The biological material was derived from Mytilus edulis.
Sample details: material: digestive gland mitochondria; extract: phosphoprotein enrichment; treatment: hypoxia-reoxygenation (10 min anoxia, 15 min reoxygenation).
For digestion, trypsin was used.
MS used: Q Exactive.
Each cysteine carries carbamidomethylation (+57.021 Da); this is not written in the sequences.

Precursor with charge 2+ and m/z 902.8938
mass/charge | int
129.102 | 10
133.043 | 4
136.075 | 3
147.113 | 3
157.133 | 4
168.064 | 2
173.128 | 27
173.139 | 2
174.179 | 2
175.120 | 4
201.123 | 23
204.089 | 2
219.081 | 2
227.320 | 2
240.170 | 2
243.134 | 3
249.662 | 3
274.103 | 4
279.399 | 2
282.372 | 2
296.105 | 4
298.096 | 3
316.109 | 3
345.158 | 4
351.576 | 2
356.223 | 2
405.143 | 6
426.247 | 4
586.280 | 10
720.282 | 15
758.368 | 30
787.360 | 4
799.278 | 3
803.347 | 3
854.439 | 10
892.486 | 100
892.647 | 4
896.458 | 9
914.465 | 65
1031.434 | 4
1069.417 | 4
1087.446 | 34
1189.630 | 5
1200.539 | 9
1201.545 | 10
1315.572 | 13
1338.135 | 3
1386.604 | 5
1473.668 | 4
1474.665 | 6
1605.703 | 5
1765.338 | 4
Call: TVMSADIGEDAECHAAK, very strong, 99%
Chemical formula: C72H117N21O29S2
Calculated monoisotopic mass: 1803.7767 Da
Error: -2.1 ppm
Backbone bonds with an ion: 8 of 16
Order not shown by the fragments: T1-V2, M3-S4, G8-E12, H14-A16
Assigned peaks:
147.113: y1
426.247: y4
586.280: y5
1087.446: y10
1200.539: y11
1315.572: y12
1386.604: y13
201.123: b2
129.102: y1-H2O
1069.417: y10-H2O
173.128: a2
274.103: internal SAD
405.143: internal MSAD
133.043: immonium C(cam)
1201.545: y11 isotope